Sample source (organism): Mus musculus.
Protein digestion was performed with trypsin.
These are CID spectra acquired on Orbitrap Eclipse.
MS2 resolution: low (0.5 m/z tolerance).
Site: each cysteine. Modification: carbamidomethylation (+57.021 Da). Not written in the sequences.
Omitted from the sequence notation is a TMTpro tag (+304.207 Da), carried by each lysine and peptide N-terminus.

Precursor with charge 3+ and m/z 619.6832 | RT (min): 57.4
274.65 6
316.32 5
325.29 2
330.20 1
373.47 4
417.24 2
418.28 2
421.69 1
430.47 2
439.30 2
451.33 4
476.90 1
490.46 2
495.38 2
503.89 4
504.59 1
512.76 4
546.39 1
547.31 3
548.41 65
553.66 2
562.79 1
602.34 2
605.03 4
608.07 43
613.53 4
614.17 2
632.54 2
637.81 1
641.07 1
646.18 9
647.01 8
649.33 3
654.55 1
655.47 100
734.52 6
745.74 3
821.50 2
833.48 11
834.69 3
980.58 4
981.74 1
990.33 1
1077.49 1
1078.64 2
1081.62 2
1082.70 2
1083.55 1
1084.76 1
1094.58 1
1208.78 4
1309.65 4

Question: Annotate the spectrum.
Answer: 451.33 [y1 +K], 649.33 [y3 +TP], 512.76 [y6(2+) +FNN], 734.52 [b4], 833.48 [b5 +V], 980.58 [b6 +F], 1094.58 [b7 +N], 1208.78 [b8 +N], 605.03 [b8(2+)], 632.54 [y3-NH3], 430.47 [y5-H2O(2+)], 503.89 [y6-H2O(2+)], 548.41 [y2 or b2], 646.18 [b9-H2O(2+) or y9-H2O(2+)], 655.47 [y9(2+) or b9(2+)], 981.74 [b6 iso1]

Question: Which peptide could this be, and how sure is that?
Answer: ENSVVFNNTPK (almost certain)

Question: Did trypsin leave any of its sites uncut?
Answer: Zero.

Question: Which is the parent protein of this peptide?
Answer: Flavin-containing monooxygenase 1 (Fmo1, P50285), residues 308 to 318.

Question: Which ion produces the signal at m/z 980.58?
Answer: For m/z 980.58, the assignment is b6: the first 6 residues (ENSVVF), charge 1+.

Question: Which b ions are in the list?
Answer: b4, b5, b6, b7 and b8.